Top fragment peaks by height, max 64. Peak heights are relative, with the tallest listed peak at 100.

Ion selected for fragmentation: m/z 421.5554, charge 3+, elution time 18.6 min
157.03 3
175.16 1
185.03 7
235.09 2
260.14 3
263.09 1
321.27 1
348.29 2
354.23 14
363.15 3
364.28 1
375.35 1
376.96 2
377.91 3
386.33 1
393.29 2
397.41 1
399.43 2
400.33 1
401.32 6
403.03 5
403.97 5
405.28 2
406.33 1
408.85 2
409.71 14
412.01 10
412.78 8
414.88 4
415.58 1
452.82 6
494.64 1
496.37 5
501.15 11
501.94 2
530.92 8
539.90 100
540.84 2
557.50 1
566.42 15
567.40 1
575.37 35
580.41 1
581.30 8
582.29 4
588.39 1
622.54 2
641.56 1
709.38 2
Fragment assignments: [(363.15, "y3"), (452.82, "y8++"), (496.37, "y9++"), (539.90, "y10++"), (575.37, "y11++"), (185.03, "b2"), (530.92, "y10-H2O++"), (354.23, "y10-H2O+++"), (566.42, "y11-H2O++")]
ID: IASSGLKDQMGR [99%]
Modifications: none
Formula: C51H91N17O18S
Monoisotopic mass: 1261.6449 Da
Precursor mass error: -0.4 ppm
Explained intensity: 61%
Cleavages seen: 5 of 11
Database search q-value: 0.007
Order not shown by the fragments: G5-Q9, M10-R12

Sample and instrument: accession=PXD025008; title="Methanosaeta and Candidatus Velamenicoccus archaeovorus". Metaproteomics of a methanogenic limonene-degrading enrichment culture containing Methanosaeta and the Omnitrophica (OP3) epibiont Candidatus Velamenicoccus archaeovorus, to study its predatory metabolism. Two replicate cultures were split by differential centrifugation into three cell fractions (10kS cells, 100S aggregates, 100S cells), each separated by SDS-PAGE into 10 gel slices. Experimental condition: run type: fraction series; organism: Methanosaeta and Candidatus Velamenicoccus archaeovorus (enrichment culture); material: cells; medium: methanogenic medium with limonene as carbon source; extract: 10 000 S pellet (10kS cells); fraction: gel slice 10. The proteins underwent trypsin digestion. Spectra were acquired by CID fragmentation; the instrument was LTQ Orbitrap Velos. Low-resolution MS/MS; allow 0.5 m/z on fragment masses.